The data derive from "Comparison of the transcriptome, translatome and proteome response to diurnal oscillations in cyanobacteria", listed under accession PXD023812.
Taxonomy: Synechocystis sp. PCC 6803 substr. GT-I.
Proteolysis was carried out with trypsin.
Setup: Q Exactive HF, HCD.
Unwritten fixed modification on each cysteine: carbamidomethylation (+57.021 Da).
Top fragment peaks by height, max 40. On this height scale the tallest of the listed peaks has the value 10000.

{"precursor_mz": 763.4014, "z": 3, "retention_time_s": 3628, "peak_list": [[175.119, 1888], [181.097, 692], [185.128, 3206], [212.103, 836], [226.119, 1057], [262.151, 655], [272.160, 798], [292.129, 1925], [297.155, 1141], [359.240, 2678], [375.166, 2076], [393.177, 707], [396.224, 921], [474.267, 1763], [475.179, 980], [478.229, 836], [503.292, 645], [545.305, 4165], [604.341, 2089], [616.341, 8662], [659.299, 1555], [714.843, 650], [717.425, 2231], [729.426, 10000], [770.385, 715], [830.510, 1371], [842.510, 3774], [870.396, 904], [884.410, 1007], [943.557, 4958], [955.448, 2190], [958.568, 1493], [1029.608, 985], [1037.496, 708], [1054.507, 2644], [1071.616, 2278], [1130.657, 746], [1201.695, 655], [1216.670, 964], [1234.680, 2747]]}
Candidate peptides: {"AISSANDPQAVYQTLLAADALR": "99%"}
Molecular formula: C99H162N28O34; Backbone bonds with an ion: 15 of 21; Measured neutral mass: 2287.182 Da
Labelled peaks:
- y1 +R, 175.12
- y3 +AL, 359.24
- y4 +D, 474.27
- y5 +A, 545.31
- y6 +A, 616.34
- y7 +L, 729.43
- y8 +L, 842.51
- y9 +T, 943.56
- y10 +Q, 1071.62
- y11 +Y, 1234.68
- b2 +AI, 185.13
- b3 +S, 272.16
- b7, 659.30
- b9 +PQ, 884.41
- b10 +A, 955.45
- b11 +V, 1054.51
- y11-H2O, 1216.67
- b11-NH3, 1037.50
- internal PQ, 226.12
- internal YQ, 292.13
- internal PQA, 297.16
- internal YQT-H2O, 375.17
- internal YQT, 393.18
- internal PQAV, 396.22